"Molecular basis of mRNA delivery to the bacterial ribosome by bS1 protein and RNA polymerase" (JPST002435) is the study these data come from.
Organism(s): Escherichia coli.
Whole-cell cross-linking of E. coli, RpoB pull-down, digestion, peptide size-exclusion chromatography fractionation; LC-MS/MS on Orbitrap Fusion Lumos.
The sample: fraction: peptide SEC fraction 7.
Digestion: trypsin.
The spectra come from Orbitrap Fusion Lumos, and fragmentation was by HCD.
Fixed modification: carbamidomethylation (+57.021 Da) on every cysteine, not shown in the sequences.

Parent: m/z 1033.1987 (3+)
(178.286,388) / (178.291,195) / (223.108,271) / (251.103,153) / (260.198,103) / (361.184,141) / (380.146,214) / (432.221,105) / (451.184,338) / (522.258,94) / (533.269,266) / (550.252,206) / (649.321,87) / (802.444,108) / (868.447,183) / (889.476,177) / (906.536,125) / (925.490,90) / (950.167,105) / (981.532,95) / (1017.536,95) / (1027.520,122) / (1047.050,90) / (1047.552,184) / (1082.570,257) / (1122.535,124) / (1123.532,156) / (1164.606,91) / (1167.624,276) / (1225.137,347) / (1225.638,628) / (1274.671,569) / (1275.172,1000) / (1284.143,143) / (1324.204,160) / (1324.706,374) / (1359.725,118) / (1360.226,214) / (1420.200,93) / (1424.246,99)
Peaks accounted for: 260.198 is y2 +LK, 868.447 is y15 2+, 981.532 is y17 2+ +LI, 1047.050 is y18 2+ +M, 1082.570 is y19 2+ +A, 1167.624 is y21 2+ +GL, 1225.137 is y22 2+ +D, 1274.671 is y23 2+ +V, 1324.204 is y24 2+ +V, 1359.725 is y25 2+ +A, 1424.246 is y26 2+ +E, 251.103 is b2 +SY, 380.146 is b3 +E, 451.184 is b4 +A, 550.252 is b5 +V, 649.321 is b6 +V, 223.108 is a2, 522.258 is a5, 1027.520 is precursor-NH3 3+, 1047.552 is y18 2+ iso1, 1225.638 is y22 2+ iso1, 1275.172 is y23 2+ iso1, 1324.706 is y24 2+ iso1, 1360.226 is y25 2+ iso1
ID: SYEAVVDGLAMLIGSHCEIVLHSLQDLK
Probability: 90%
Monoisotopic mass: 3096.5624 Da
Share of listed intensity explained: 72%
Bonds covered: 11 of 27
Taxon: Escherichia coli
Observed mass: 3096.574 Da
Order taken from the database: S1-Y2, G8-L9, G14-D26, L27-K28